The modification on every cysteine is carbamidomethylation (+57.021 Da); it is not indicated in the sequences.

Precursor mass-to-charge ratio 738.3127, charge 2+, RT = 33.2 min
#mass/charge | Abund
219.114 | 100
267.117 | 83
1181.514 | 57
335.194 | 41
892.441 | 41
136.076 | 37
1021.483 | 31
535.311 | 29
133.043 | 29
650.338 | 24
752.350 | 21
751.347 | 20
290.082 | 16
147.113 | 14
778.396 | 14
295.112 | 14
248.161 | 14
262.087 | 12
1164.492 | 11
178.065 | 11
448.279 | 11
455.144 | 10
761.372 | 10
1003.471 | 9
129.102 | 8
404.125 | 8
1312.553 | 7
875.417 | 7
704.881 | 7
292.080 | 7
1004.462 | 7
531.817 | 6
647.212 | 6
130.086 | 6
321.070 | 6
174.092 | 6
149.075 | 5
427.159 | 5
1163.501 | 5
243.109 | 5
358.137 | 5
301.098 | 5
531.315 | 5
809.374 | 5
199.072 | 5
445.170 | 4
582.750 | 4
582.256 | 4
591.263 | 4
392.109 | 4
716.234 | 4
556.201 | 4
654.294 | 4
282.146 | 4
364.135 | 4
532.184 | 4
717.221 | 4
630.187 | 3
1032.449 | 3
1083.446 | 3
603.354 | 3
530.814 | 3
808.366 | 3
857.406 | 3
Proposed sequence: YMCENQDSISTK
How sure: 99%
Modified residues: only the fixed ones
Elemental formula: C59H94N16O24S2
Monoisotopic mass: 1474.6068 Da
Matched intensity: 69%
Bond coverage: 11 of 11
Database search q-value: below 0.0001
From protein: Albumin (ALB, A0A6J2DJK1)
Residues: 287-298
Species: Zalophus californianus
Order taken from the database: none
Fragment annotation: 147.113 y1 +K, 248.161 y2 +T, 335.194 y3 +S, 448.279 y4 +I, 535.311 y5 +S, 650.338 y6 +D, 778.396 y7 +Q, 892.441 y8 +N, 1021.483 y9 +E, 1181.514 y10 +C, 591.263 y10²⁺, 1312.553 y11 +M, 295.112 b2 +YM, 455.144 b3 +C, 129.102 y1-H2O, 130.086 y1-NH3, 761.372 y7-NH3, 875.417 y8-NH3, 1003.471 y9-H2O, 1004.462 y9-NH3, 1163.501 y10-H2O, 1164.492 y10-NH3, 582.256 y10-H2O²⁺, 582.750 y10-NH3²⁺, 267.117 a2, 243.109 internal-NQ, 262.087 internal-CE-CO, 290.082 internal-CE, 292.080 internal-MC, 358.137 internal-NQD, 404.125 internal-CEN, 445.170 internal-NQDS, 532.184 internal-CENQ, 133.043 immonium C(cam), 136.076 immonium Y

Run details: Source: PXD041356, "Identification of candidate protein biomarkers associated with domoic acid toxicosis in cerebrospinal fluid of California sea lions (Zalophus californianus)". organism=Zalophus californianus. Conditions of this sample: material: cerebrospinal fluid; setting: stranded animals in rehabilitation, collected post-mortem. Enzyme used for proteolysis: trypsin. Data were collected on Orbitrap Fusion Lumos.